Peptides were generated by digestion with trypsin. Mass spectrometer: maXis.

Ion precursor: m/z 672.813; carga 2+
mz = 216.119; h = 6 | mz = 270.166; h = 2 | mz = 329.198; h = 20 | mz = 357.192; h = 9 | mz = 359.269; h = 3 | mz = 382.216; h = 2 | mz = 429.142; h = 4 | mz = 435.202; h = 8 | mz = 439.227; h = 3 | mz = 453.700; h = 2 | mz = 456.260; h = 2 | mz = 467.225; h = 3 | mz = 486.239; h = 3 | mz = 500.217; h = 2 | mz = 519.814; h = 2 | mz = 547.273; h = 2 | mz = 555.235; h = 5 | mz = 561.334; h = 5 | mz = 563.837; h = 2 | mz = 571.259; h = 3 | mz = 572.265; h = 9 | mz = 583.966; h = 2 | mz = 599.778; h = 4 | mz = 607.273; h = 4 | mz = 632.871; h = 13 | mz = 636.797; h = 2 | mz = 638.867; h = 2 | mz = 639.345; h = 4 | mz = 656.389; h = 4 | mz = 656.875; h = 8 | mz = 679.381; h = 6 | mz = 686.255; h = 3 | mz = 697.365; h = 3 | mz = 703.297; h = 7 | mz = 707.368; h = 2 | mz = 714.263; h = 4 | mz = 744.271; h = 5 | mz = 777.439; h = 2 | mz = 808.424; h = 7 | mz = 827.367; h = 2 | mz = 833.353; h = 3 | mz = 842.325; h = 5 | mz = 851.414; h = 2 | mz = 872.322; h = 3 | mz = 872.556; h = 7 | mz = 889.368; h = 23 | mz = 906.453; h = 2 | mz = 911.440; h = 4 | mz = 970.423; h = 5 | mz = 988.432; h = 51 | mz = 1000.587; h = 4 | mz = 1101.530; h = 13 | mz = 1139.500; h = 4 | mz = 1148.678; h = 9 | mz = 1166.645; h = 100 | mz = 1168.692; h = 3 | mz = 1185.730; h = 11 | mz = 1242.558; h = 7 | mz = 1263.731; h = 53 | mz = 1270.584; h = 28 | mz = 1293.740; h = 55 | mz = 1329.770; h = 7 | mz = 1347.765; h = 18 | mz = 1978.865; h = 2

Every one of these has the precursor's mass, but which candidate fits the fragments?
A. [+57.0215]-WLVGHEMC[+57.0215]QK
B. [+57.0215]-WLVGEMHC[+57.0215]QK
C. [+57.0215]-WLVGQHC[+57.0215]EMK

B fits best. Number of matched b and y ions: 6 for A, 8 for B and 5 for C.

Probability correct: 85%
Peak assignments:
988.432 → y_8+
889.368 → y_7+
329.198 → a_2+
1101.530 → y_9+
357.192 → b_2+
572.265 → y_4+
435.202 → y_3+
703.297 → y_5+
970.423 → y_8-H2O+
555.235 → y_4-NH3+
456.260 → b_3+